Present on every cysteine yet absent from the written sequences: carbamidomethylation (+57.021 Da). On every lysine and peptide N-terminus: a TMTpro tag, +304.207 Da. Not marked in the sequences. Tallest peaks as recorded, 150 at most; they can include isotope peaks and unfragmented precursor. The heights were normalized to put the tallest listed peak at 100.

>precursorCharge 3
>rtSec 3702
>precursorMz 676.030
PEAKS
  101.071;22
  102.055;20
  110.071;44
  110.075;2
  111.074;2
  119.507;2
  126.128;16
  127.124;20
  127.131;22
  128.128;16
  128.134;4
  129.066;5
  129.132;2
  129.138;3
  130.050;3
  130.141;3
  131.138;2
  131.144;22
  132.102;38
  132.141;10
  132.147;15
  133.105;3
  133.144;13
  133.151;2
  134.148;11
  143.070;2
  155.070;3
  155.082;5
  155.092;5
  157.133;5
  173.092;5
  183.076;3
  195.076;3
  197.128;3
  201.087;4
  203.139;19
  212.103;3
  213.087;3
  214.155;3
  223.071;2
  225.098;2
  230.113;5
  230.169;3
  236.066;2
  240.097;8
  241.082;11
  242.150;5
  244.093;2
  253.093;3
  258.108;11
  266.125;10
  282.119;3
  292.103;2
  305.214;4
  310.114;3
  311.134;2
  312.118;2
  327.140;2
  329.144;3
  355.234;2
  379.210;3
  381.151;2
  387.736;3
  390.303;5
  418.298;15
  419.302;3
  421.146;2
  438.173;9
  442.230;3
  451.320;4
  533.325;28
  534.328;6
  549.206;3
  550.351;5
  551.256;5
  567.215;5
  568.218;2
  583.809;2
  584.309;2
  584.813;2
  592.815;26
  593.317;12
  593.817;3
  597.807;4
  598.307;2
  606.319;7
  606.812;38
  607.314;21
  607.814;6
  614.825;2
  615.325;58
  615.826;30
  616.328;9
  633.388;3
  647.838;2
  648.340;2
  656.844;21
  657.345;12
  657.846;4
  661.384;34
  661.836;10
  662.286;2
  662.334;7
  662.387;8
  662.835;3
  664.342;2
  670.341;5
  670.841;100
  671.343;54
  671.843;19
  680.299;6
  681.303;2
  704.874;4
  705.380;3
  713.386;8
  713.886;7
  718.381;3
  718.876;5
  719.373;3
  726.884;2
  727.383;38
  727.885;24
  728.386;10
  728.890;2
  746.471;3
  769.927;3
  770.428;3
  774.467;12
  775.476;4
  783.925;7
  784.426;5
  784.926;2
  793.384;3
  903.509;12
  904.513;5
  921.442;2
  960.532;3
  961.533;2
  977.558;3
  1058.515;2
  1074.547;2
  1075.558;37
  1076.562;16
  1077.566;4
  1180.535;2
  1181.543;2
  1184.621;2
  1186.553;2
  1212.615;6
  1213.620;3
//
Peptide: IDQLEGDHQLIQEAL
Estimated probability: 99%
Mods: only the fixed ones; Monoisotopic mass: 2025.0703 Da; Cleavages seen: 12 of 14; Protein: Alpha-actinin-1 (ACTN1, P12814); Species: Homo sapiens; Specificity: one end was not made by the enzyme
Fragment ions: 101.071 Imm-Q, 102.055 Imm-E, 110.071 Imm-H, 111.074 Imm-H isotope, 126.128 reporter, 127.124 reporter, 127.131 reporter, 128.128 reporter, 128.134 reporter, 129.132 reporter, 129.138 reporter, 130.141 reporter, 131.138 reporter, 131.144 reporter, 132.141 reporter, 132.147 reporter, 133.144 reporter, 133.151 reporter, 134.148 reporter, 173.092 int. EA-CO, 183.076 int. EA-H2O, 201.087 int. EA, 203.139 y2, 214.155 int. QL-CO, 225.098 int. DH-CO, 230.113 int. QE-CO, 240.097 int. QE-H2O, 242.150 int. QL, 244.093 int. DQ, 253.093 int. DH, 258.108 int. QE, 266.125 int. HQ, 305.214 cleaved tag, 310.114 int. GDH, 311.134 int. QEA-H2O, 329.144 int. QEA, 355.234 int. QLI, 379.210 int. HQL, 381.151 int. DHQ, 390.303 a1, 418.298 b1, 419.302 b1 isotope, 438.173 int. GDHQ, 442.230 y4-H2O, 533.325 b2, 534.328 b2 isotope, 597.807 b8-H2O 2+, 598.307 b8-H2O 2+ isotope, 606.812 b8 2+, 607.314 b8 2+ isotope, 607.814 b8 2+ 2nd isotope, 633.388 a3, 661.384 b3, 661.836 b9-H2O 2+, 662.334 b9-H2O 2+ isotope, 662.835 b9-H2O 2+ 2nd isotope, 670.841 b9 2+, 671.343 b9 2+ isotope, 671.843 b9 2+ 2nd isotope, 718.381 b10-H2O 2+, 718.876 b10-NH3 2+, 719.373 b10-NH3 2+ isotope, 727.383 b10 2+, 727.885 b10 2+ isotope, 728.386 b10 2+ 2nd isotope, 728.890 b10 2+ 3rd isotope, 746.471 a4, 774.467 b4, 775.476 b4 isotope, 783.925 b11 2+, 784.426 b11 2+ isotope, 784.926 b11 2+ 2nd isotope, 903.509 b5, 904.513 b5 isotope, 960.532 b6, 961.533 b6 isotope, 1075.558 b7, 1076.562 b7 isotope, 1077.566 b7 2nd isotope, 1184.621 a8, 1212.615 b8, 1213.620 b8 isotope

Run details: The sample is from Homo sapiens. Sample details: strain: HEK293; material: cells; fraction: 2. The protein sample was treated with trypsin for digestion. The peptide ions were fragmented by HCD; the mass spectrometer was Q Exactive.